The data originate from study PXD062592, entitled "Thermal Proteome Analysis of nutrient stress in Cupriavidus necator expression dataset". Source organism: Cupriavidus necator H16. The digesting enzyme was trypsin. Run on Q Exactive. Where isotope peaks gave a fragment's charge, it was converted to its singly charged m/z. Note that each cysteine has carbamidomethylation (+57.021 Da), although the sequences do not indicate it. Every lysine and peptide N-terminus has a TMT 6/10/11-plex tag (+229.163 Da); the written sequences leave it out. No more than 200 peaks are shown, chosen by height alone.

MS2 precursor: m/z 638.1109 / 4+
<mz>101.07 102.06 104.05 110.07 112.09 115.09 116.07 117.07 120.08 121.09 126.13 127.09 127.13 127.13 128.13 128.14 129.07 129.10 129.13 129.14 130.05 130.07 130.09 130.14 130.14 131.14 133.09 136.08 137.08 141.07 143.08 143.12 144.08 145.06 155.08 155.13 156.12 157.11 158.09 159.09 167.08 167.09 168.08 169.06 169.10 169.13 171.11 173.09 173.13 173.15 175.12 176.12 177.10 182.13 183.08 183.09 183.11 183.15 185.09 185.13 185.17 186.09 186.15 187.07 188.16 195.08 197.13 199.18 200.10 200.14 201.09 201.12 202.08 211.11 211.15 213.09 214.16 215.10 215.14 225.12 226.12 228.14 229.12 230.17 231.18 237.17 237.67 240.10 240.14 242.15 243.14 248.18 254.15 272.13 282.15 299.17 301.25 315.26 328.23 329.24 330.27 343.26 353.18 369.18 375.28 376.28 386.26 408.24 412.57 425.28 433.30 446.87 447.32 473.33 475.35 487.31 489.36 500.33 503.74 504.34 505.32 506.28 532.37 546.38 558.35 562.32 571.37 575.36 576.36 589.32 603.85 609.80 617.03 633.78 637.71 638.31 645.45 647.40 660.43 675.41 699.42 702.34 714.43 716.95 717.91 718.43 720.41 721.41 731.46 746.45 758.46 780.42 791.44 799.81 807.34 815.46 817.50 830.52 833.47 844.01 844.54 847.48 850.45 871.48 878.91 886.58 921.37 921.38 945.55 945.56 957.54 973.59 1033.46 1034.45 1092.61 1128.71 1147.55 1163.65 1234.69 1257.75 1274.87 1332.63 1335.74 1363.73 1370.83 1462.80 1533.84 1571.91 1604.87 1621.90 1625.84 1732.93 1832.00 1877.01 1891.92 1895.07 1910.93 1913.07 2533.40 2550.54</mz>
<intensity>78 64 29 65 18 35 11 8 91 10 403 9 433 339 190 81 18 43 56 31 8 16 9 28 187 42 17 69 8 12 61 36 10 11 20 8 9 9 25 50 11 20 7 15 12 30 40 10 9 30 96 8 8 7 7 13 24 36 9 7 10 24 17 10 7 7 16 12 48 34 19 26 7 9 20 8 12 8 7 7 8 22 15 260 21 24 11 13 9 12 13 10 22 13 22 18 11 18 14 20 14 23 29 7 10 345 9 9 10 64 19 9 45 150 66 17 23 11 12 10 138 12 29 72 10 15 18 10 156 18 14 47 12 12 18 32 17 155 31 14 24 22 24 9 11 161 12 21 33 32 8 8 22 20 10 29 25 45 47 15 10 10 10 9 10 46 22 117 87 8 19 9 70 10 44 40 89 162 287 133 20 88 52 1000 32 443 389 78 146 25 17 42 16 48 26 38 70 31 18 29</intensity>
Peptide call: KQDDFAAEVAAQVAAAQ[Deamidated]K (99%)
Modifications: deamidation on Q17
Monoisotopic mass: 2548.4106 Da
Share of listed intensity explained: 65%
Bonds covered: 15 of 17
From protein: Elongation factor Ts (tsf, Q0KA17)
Protein positions: 274-291
Observed mass: 2548.414 Da
Order not shown by the fragments: K1-D3
Fragment assignments:
101.07: Q immonium
102.06: E immonium
115.09: int AA-CO
120.08: F immonium
121.09: F immonium+i
126.13: reporter
127.13: reporter
127.13: reporter
128.13: reporter
128.14: reporter
129.13: reporter
129.14: reporter
130.14: reporter
130.14: reporter
131.14: reporter
143.08: int AA
143.12: int VA-CO
171.11: int VA
173.09: int AE-CO
183.08: int AE-H2O
200.10: int AQ
200.14: int QV-CO
201.09: int AE
201.12: int EV-CO
211.11: int EV-H2O
228.14: int QV
229.12: int EV
230.17: whole tag
231.18: whole tag+i
242.15: int VAA
272.13: int AAE
299.17: int AQV
376.28: y1
487.31: y2-H2O
505.32: y2
558.35: y3-H2O
576.36: y3
647.40: y4
718.43: y5
720.41: y13-H2O^2
817.50: y6
830.52: b3
945.55: b4
945.56: y7
1092.61: b5
1163.65: b6
1234.69: b7
1335.74: a8
1363.73: b8
1462.80: b9
1533.84: b10
1604.87: b11
1732.93: b12
1832.00: b13